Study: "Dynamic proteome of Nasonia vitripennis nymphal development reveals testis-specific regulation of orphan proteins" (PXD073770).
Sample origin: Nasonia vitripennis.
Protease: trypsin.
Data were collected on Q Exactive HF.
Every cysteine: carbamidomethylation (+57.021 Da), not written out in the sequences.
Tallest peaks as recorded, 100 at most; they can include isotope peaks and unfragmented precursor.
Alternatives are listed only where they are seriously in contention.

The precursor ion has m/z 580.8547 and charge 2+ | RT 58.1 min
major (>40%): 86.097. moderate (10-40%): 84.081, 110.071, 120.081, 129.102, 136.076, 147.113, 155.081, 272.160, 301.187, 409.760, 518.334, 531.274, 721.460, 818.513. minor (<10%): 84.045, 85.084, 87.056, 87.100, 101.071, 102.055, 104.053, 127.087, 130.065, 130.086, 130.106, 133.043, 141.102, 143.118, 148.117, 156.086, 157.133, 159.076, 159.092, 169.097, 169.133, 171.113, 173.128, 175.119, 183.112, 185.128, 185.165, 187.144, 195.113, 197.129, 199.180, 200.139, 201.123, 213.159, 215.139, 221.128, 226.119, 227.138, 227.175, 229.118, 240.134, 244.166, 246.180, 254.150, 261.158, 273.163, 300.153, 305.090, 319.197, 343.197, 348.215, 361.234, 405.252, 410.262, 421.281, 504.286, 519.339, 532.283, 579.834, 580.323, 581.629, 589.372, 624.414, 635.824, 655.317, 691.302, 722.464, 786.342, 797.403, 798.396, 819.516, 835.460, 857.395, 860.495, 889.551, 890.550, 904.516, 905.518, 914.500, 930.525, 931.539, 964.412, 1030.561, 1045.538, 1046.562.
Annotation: 147.113 y(1), 301.187 y(3), 721.460 y(7), 361.234 y(7)++, 818.513 y(8), 409.760 y(8)++, 889.551 y(9), 159.076 b(2), 272.160 b(3), 343.197 b(4), 129.102 y(1)-H2O, 130.086 y(1)-NH3, 254.150 b(3)-H2O, 244.166 a(3), 405.252 internal-PPPI, 421.281 internal-PPII, 518.334 internal-PPPII, 84.081 immonium K-NH3, 86.097 immonium L/I, 85.084 immonium K-NH3 13C, 87.100 immonium L/I 13C, 130.106 y(1)-H2O 13C, 148.117 y(1) 13C, 273.163 b(3) 13C, 410.262 y(8)++ 13C, 519.339 internal-PPPII 13C, 722.464 y(7) 13C, 819.516 y(8) 13C, 890.550 y(9) 13C
Leading candidate: TGIAPPPIIPGK, secure
Modified residues: none | Chemical formula: C55H93N13O14 | Calculated monoisotopic mass: 1159.6965 Da | Precursor mass error: -1.4 ppm | Matched intensity: 52%